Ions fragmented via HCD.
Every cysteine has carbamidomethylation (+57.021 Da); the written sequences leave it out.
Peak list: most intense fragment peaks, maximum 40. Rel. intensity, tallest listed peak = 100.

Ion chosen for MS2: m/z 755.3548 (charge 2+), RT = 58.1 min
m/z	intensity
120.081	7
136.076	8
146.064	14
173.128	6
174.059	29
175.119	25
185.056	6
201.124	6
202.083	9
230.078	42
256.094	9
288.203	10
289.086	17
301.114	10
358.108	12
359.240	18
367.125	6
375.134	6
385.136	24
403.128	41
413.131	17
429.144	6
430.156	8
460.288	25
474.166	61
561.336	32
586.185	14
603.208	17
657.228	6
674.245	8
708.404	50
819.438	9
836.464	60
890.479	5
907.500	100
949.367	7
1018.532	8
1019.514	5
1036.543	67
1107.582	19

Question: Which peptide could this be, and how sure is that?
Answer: [Acetyl]-MDNAEAQFTTALR
Est. probability: 99%
Close rivals: none close

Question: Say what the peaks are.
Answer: 175.12 = y1 +R, 288.20 = y2 +L, 359.24 = y3 +A, 460.29 = y4 +T, 561.34 = y5 +T, 708.40 = y6 +F, 836.46 = y7 +Q, 907.50 = y8 +A, 1036.54 = y9 +E, 1107.58 = y10 +A, 174.06 = b1 +[Acetyl]-M, 289.09 = b2 +D, 403.13 = b3 +N, 474.17 = b4 +A, 603.21 = b5 +E, 674.25 = b6 +A, 949.37 = b8 +QF, 819.44 = y7-NH3, 890.48 = y8-NH3, 1018.53 = y9-H2O, 1019.51 = y9-NH3, 586.19 = b5-NH3, 146.06 = a1, 375.13 = a3, 202.08 = internal DN-CO, 230.08 = internal DN, 301.11 = internal DNA, 430.16 = internal DNAE, 120.08 = imm(F)

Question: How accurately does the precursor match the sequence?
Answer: Calculation gives m/z 755.3537, hence an error of +1.4 ppm.